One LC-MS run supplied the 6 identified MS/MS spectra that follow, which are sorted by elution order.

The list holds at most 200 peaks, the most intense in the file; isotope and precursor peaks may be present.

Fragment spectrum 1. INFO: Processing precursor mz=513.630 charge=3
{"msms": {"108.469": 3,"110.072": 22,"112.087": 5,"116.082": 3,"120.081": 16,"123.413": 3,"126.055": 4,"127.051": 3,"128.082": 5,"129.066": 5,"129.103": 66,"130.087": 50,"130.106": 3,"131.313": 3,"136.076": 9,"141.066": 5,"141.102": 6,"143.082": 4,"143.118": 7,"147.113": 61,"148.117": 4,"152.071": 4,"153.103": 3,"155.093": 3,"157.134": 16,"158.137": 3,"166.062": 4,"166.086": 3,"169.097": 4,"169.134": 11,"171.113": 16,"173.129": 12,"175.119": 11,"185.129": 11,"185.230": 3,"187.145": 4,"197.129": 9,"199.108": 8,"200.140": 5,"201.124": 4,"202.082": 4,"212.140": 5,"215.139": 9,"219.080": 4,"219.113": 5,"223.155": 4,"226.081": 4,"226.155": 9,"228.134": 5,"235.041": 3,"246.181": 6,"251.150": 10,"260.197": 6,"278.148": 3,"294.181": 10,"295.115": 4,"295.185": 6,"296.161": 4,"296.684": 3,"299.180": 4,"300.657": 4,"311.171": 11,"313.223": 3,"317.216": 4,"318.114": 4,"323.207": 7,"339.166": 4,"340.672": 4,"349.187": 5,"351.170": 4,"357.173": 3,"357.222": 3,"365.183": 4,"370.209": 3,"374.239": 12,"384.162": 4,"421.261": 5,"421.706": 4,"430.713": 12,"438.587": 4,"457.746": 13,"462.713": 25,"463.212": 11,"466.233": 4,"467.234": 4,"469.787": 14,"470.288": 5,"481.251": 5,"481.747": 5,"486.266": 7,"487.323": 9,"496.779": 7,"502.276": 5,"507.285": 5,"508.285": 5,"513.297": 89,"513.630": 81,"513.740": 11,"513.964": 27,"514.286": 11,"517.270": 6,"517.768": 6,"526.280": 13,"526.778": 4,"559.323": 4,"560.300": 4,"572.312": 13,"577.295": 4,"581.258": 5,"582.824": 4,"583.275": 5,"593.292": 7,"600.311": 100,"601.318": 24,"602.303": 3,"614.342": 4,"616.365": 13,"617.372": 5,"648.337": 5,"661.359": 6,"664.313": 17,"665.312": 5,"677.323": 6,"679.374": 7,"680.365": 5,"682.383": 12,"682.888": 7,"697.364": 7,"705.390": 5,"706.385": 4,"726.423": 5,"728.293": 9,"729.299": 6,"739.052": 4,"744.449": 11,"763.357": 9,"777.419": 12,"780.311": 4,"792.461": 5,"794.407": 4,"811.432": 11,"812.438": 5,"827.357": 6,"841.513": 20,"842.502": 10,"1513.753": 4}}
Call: SLRENPPKEIGGLK via the M+1 peak
Estimated confidence: 99%
Matched peaks: 112.087 = R-NH3 immonium | 129.103 = y1-H2O | 130.087 = y1-NH3 | 130.106 = y1-H2O 13C | 147.113 = y1 | 148.117 = y1 13C | 173.129 = a2 | 201.124 = b2 | 228.134 = IGG internal | 260.197 = y2 | 300.657 = b5++ | 317.216 = y3 | 323.207 = PPK internal | 340.672 = b6-NH3++ | 349.187 = b6++ | 357.222 = b3 | 374.239 = y4 | 421.261 = y8++ | 469.787 = y9++ | 470.288 = y9++ 13C | 486.266 = b4 | 487.323 = y5 | 507.285 = precursor-H2O+++ | 513.297 = precursor+++ | 513.630 = precursor+++ 13C | 513.964 = precursor+++ 13C2 | 517.270 = b9-H2O++ | 517.768 = b9-H2O++ 13C | 526.280 = b9++ | 526.778 = b9++ 13C | 572.312 = a5 | 582.824 = b10++ | 583.275 = b5-NH3 | 600.311 = b5 | 601.318 = b5 13C | 616.365 = y6 | 617.372 = y6 13C | 697.364 = b6 | 744.449 = y7 | 794.407 = b7 | 841.513 = y8

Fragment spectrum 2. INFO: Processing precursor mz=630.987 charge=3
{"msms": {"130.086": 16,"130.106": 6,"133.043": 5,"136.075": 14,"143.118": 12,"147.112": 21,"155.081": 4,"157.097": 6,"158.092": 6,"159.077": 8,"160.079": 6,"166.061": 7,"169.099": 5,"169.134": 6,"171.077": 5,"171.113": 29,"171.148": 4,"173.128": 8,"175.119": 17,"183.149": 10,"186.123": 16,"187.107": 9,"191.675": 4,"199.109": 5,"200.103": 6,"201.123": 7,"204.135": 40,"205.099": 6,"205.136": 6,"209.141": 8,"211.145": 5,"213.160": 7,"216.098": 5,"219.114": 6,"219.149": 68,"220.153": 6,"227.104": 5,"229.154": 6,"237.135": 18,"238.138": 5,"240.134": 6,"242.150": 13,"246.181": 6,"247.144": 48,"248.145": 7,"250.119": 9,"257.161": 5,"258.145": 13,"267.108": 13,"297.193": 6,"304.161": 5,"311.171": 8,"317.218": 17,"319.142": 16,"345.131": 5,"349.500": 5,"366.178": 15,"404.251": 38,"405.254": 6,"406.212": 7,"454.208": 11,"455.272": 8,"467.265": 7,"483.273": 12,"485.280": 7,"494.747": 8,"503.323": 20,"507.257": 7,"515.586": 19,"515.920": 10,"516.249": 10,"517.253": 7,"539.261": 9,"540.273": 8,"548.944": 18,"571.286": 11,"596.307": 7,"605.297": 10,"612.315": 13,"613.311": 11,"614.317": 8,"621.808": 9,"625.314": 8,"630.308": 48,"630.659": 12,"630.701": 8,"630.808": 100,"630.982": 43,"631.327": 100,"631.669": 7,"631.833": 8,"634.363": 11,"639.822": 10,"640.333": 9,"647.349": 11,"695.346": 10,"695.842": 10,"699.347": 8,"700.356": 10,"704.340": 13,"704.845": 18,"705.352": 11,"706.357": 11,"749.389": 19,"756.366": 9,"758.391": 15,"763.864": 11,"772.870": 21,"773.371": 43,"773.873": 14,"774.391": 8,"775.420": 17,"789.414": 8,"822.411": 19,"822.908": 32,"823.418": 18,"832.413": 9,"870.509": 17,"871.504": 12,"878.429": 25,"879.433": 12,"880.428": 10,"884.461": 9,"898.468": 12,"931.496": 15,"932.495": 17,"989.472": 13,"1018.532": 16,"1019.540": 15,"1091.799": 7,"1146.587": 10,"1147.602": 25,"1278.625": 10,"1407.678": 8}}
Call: FVVHESGKQEDMVSLGK via the M+1 peak
Estimated confidence: 99%
Matched peaks: 130.086 = y1-NH3 | 143.118 = LG-CO internal | 147.112 = y1 | 171.113 = LG internal | 173.128 = SL-CO internal | 186.123 = y2-H2O | 187.107 = y2-NH3 | 201.123 = SL internal | 204.135 = y2 | 205.136 = y2 13C | 209.141 = VH-CO internal | 219.149 = a2 | 220.153 = a2 13C | 237.135 = VH internal | 238.138 = VH internal 13C | 240.134 = SLG-H2O internal | 247.144 = b2 | 248.145 = b2 13C | 257.161 = KQ internal | 258.145 = SLG internal | 267.108 = HE internal | 317.218 = y3 | 366.178 = VHE internal | 404.251 = y4 | 405.254 = y4 13C | 483.273 = b4 | 494.747 = y9-H2O++ | 503.323 = y5 | 515.586 = y14+++ | 515.920 = y14+++ 13C | 571.286 = b10++ | 596.307 = y11++ | 612.315 = b5 | 634.363 = y6 | 639.822 = y12++ | 695.346 = y13-H2O++ | 695.842 = y13-H2O++ 13C | 699.347 = b6 | 700.356 = b6 13C | 704.340 = y13++ | 704.845 = y13++ 13C | 705.352 = y13++ 13C2 | 749.389 = y7 | 756.366 = b7 | 763.864 = y14-H2O++ | 772.870 = y14++ | 773.371 = y14++ 13C | 773.873 = y14++ 13C2 | 822.411 = y15++ | 822.908 = y15++ 13C | 878.429 = y8 | 879.433 = y8 13C | 884.461 = b8 | 989.472 = y9-NH3 | 1278.625 = y12 | 1407.678 = y13

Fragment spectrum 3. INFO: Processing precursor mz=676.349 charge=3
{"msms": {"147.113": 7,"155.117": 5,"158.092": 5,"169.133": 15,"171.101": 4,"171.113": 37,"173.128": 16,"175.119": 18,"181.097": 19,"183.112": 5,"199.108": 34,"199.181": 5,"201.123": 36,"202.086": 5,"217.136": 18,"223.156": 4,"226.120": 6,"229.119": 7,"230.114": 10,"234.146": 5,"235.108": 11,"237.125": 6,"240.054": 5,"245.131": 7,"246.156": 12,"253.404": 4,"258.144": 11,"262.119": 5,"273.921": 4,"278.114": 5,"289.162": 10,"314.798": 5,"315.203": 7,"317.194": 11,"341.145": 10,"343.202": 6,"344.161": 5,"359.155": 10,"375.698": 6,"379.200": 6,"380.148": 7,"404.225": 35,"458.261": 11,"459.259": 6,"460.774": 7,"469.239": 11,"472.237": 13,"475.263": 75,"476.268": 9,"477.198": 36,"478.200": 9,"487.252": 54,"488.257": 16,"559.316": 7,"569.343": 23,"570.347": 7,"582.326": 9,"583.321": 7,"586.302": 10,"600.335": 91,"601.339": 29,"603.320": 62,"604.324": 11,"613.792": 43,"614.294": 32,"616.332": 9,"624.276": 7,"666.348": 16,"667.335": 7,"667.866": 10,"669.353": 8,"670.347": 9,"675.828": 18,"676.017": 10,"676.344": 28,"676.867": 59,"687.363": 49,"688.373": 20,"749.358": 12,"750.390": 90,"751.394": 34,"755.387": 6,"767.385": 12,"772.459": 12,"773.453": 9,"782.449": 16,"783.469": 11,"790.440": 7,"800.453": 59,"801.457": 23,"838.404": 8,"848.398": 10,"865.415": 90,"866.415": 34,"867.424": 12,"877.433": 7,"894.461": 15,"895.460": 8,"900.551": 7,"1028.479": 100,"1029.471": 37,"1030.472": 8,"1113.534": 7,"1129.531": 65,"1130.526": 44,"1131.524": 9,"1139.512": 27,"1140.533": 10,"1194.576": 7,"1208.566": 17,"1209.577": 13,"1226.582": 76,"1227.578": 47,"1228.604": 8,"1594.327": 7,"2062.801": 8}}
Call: SIKETGAIPTYDFQASAAR via the M+1 peak
Estimated confidence: 99%
Matched peaks: 158.092 = y1-NH3 | 171.113 = PT-CO internal | 173.128 = a2 | 175.119 = y1 | 181.097 = PT-H2O internal | 183.112 = b2-H2O | 199.108 = PT internal | 201.123 = b2 | 230.114 = TGA internal | 246.156 = y2 | 258.144 = KE internal | 317.194 = y3 | 359.155 = ETGA internal | 375.698 = y7++ | 380.148 = TYD internal | 404.225 = y4 | 458.261 = b4 | 475.263 = y5 | 476.268 = y5 13C | 477.198 = PTYD internal | 478.200 = PTYD internal 13C | 559.316 = b5 | 586.302 = y6-NH3 | 603.320 = y6 | 604.324 = y6 13C | 613.792 = y11++ | 614.294 = y11++ 13C | 616.332 = b6 | 669.353 = b7-H2O | 676.017 = precursor+++ | 687.363 = b7 | 750.390 = y7 | 751.394 = y7 13C | 767.385 = b14-H2O++ | 772.459 = a8 | 782.449 = b8-H2O | 800.453 = b8 | 801.457 = b8 13C | 848.398 = y8-NH3 | 865.415 = y8 | 866.415 = y8 13C | 867.424 = y8 13C2 | 1028.479 = y9 | 1129.531 = y10 | 1130.526 = y10 13C | 1131.524 = y10 13C2 | 1208.566 = y11-H2O | 1209.577 = y11-H2O 13C | 1226.582 = y11 | 1227.578 = y11 13C

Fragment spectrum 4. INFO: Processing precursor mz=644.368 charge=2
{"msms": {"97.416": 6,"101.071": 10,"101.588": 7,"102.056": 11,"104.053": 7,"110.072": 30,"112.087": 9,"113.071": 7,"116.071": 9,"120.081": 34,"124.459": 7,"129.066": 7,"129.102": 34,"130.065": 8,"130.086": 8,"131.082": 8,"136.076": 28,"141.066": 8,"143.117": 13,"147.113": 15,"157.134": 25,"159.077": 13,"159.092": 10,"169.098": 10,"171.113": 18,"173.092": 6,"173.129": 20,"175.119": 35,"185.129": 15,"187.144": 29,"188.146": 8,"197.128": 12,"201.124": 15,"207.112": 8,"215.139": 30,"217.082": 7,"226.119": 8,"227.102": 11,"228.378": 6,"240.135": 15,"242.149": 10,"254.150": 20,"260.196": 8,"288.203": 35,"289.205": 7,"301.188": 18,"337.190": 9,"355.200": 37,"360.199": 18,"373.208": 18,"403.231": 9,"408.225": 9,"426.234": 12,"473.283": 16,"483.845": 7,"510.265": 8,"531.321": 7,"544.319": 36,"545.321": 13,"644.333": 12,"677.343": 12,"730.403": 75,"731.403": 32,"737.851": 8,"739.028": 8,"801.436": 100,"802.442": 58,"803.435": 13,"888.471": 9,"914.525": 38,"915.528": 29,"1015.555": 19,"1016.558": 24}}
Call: GTLTIAWAIANR via the M+1 peak
Estimated confidence: 99%
Matched peaks: 112.087 = R-NH3 immonium | 131.082 = a2 | 141.066 = b2-H2O | 159.077 = b2 | 159.092 = W immonium | 175.119 = y1 | 254.150 = b3-H2O | 355.200 = b4-H2O | 360.199 = y3 | 373.208 = b4 | 473.283 = y4 | 544.319 = y5 | 545.321 = y5 13C | 730.403 = y6 | 731.403 = y6 13C | 801.436 = y7 | 802.442 = y7 13C | 914.525 = y8 | 915.528 = y8 13C

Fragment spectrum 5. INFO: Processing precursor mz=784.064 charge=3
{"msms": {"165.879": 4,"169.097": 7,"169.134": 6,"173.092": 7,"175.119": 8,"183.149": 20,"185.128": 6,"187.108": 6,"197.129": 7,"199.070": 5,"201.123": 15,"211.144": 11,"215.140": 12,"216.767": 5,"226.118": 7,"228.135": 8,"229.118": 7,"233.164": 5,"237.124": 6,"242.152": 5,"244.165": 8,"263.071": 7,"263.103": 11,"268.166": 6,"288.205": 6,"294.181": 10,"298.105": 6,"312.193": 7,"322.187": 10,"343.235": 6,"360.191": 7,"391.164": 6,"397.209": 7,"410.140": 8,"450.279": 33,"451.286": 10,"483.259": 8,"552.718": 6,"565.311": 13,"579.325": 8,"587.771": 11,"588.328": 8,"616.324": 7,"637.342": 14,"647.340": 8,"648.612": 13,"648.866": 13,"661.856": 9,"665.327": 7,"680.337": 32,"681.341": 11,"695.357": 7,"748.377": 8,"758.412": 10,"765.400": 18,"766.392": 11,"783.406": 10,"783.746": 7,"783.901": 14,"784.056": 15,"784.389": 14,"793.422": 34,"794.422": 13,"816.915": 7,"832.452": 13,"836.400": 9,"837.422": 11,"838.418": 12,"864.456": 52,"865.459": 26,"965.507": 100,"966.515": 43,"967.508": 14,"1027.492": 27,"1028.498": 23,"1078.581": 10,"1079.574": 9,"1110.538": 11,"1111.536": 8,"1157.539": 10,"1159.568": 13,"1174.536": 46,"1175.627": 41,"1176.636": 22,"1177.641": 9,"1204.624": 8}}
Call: KLTYMQFDM[Oxidation]PLTAIDDFRK via the M+1 peak
Estimated confidence: 99%
Matched peaks: 173.092 = TA internal | 183.149 = PL-CO internal | 185.128 = AI internal | 197.129 = LT-H2O internal | 201.123 = ID-CO internal | 211.144 = PL internal | 215.140 = LT internal | 229.118 = ID internal | 263.071 = DM[Oxidation] internal | 263.103 = FD internal | 294.181 = PLT-H2O internal | 312.193 = PLT internal | 343.235 = b3 | 391.164 = QFD internal | 397.209 = y6++ | 410.140 = FDM[Oxidation] internal | 450.279 = y3 | 451.286 = y3 13C | 483.259 = y8++ | 565.311 = y4 | 579.325 = y10-H2O++ | 587.771 = b9++ | 588.328 = y10++ | 637.342 = b5 | 661.856 = y11++ | 680.337 = y5 | 681.341 = y5 13C | 748.377 = b6-NH3 | 765.400 = b6 | 793.422 = y6 | 794.422 = y6 13C | 864.456 = y7 | 865.459 = y7 13C | 965.507 = y8 | 966.515 = y8 13C | 1027.492 = b8 | 1028.498 = b8 13C | 1078.581 = y9 | 1110.538 = b9-CH4SO | 1111.536 = b9-CH4SO 13C | 1174.536 = b9 | 1175.627 = y10 | 1176.636 = y10 13C | 1177.641 = y10 13C2

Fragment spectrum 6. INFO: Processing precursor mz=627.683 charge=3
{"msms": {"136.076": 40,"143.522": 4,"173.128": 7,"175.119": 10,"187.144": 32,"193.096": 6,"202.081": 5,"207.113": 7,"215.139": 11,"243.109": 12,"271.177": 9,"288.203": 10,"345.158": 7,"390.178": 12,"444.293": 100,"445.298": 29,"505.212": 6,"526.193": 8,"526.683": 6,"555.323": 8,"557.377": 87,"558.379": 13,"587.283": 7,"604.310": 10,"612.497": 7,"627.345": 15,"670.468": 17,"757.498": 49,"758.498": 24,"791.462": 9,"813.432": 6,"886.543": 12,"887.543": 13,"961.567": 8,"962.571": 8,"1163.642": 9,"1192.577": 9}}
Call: TINQFLGGYESLLGVIR via the M+1 peak
Estimated confidence: 99%
Matched peaks: 136.076 = Y immonium | 175.119 = y1 | 187.144 = a2 | 215.139 = b2 | 243.109 = NQ internal | 271.177 = y2-NH3 | 288.203 = y2 | 390.178 = NQF internal | 444.293 = y4 | 445.298 = y4 13C | 557.377 = y5 | 558.379 = y5 13C | 587.283 = b5-NH3 | 604.310 = b5 | 627.345 = precursor+++ | 670.468 = y6 | 757.498 = y7 | 758.498 = y7 13C | 813.432 = b8-H2O | 886.543 = y8 | 887.543 = y8 13C | 1163.642 = y11

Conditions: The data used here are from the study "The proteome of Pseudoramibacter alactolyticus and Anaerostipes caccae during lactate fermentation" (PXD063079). Organisms in this study: Anaerostipes caccae and Pseudoramibacter alactolyticus. Sample conditions: material: cells; time: mid-exponential phase. Proteins were proteolysed with trypsin. Spectra were recorded on Q Exactive using HCD fragmentation.